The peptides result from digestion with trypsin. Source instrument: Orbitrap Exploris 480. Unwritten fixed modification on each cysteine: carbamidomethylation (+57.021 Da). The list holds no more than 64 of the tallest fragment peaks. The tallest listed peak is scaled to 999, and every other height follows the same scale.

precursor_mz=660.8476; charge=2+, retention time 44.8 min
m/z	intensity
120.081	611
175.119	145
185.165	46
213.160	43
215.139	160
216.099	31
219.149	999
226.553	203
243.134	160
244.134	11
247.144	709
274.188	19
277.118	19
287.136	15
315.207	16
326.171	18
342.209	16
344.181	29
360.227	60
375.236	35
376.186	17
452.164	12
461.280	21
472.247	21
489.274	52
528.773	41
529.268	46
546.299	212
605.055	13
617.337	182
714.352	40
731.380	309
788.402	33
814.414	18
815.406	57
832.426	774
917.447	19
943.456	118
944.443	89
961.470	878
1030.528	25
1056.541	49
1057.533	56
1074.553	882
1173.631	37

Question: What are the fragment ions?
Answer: 120.08 = Imm-F | 175.12 = y1 | 185.17 = int. VI-CO | 213.16 = int. VI | 215.14 = int. IE-CO | 216.10 = int. TN | 219.15 = a2 | 243.13 = int. IE | 247.14 = b2 | 274.19 = y2 | 287.14 = int. TNA | 326.17 = int. IET-H2O | 344.18 = int. IET | 360.23 = b3 | 375.24 = y3 | 461.28 = a4 | 472.25 = y4-NH3 | 489.27 = b4 | 528.77 = y10-H2O²⁺ | 529.27 = y5-NH3 | 546.30 = y5 | 617.34 = y6 | 714.35 = y7-NH3 | 731.38 = y7 | 814.41 = b8-H2O | 832.43 = b8 | 943.46 = y9-H2O | 944.44 = y9-NH3 | 961.47 = y9 | 1056.54 = y10-H2O | 1057.53 = y10-NH3 | 1074.55 = y10 | 1173.63 = y11

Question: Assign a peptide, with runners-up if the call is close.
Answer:
- FVIETNAGNTVR, 0.99

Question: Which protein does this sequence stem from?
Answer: Peptide ABC transporter substrate-binding protein (JM64_06400, A0A172T3M8, Fervidobacterium pennivorans), residues 404 to 415 (other genes whose proteins hold it: 3).

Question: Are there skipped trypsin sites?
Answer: None.

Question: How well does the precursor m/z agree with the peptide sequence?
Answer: The theoretical m/z is 660.8490, which gives an error of -2.1 ppm.

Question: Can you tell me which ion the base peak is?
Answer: m/z 219.149: a2, the first 2 residues (FV), charge 1+, minus CO.